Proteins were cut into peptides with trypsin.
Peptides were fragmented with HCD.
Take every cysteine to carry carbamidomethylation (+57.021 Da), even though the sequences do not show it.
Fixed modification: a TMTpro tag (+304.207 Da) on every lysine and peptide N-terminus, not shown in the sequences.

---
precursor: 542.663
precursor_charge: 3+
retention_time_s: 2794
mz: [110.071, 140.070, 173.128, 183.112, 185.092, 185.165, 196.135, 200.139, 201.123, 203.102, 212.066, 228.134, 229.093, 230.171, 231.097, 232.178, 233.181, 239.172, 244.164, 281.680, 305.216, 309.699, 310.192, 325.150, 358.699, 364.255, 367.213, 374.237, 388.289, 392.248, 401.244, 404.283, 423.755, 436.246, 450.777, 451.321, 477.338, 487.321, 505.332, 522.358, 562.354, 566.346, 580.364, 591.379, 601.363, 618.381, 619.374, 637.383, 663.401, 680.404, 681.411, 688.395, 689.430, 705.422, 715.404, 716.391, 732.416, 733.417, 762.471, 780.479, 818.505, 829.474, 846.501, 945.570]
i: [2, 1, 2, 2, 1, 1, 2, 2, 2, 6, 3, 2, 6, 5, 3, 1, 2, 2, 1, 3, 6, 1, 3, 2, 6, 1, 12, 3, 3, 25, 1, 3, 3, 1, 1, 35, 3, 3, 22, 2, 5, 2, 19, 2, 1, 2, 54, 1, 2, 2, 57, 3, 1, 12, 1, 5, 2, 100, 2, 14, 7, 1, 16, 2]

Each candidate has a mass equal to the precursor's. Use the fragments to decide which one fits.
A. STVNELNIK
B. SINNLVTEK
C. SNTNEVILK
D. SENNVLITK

Which one? B, SINNLVTEK. Matching b and y ions: 2 for A, 10 for B, 2 for C and 2 for D.

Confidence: confident
Ion assignments: int VT-CO 173.128, int VT-H2O 183.112, int IN-CO 200.139, int VT 201.123, int TE-CO 203.102, int IN 228.134, int NN 229.093, int TE 231.097, y2-H2O++ 281.680, tag ion 305.216, a1+ 364.255, b1+ 392.248, y1+ 451.321, a2+ 477.338, b2-H2O+ 487.321, b2+ 505.332, y2-H2O+ 562.354, y2+ 580.364, a3+ 591.379, b3-H2O+ 601.363, b3+ 619.374, y3-H2O+ 663.401, y3+ 681.411, a4+ 705.422, b4-H2O+ 715.404, b4-NH3+ 716.391, b4+ 733.417, y4-H2O+ 762.471, y4+ 780.479, a5+ 818.505, b5-NH3+ 829.474, b5+ 846.501, b6+ 945.570